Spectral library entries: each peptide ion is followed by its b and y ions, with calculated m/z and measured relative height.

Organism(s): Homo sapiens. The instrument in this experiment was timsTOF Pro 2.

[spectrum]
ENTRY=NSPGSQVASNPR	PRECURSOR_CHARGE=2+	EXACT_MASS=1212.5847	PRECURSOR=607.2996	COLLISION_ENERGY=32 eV
M/Z Abundance Annotation
272.172 21 y2
386.215 20 y3
473.247 12 y4
544.284 100 y5
643.352 33 y6
670.315 20 b7
741.353 6 b8
771.411 11 y7
858.443 33 y8
915.464 24 y9
1012.517 26 y10

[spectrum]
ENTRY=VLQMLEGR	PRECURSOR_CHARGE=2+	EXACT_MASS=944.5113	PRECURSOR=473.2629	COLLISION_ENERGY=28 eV
M/Z Abundance Annotation
232.140 35 y2
341.218 6 b3
361.183 19 y3
474.267 81 y4
605.308 68 y5
733.366 100 y6
771.407 13 b7
846.450 40 y7

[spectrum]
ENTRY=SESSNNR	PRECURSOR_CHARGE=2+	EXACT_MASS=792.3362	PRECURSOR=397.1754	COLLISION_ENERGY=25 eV
M/Z Abundance Annotation
217.082 3 b2
289.162 5 y2
304.114 3 b3
490.237 7 y4
577.269 100 y5
706.311 13 y6

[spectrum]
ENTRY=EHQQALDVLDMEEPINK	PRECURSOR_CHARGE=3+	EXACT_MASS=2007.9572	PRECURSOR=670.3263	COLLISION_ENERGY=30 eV
M/Z Abundance Annotation
261.156 13 y2
267.109 55 b2
354.177 54 b6(2+)
374.240 44 y3
395.167 52 b3
411.691 95 b7(2+)
430.713 98 y7(2+)
461.225 47 b8(2+)
471.293 66 y4
488.226 85 y8(2+)
517.767 25 b9(2+)
523.226 48 b4
544.768 32 y9(2+)
575.280 67 b10(2+)
594.263 97 b5
600.335 78 y5
640.801 30 b11(2+)
705.322 33 b12(2+)
707.347 60 b6
708.358 25 y12(2+)
729.378 63 y6
769.843 31 b13(2+)
822.374 100 b7
860.418 76 y7
871.935 36 y15(2+)
921.442 79 b8
975.445 76 y8
1034.526 26 b9
1088.529 13 y9
1149.553 47 b10
1302.625 49 y11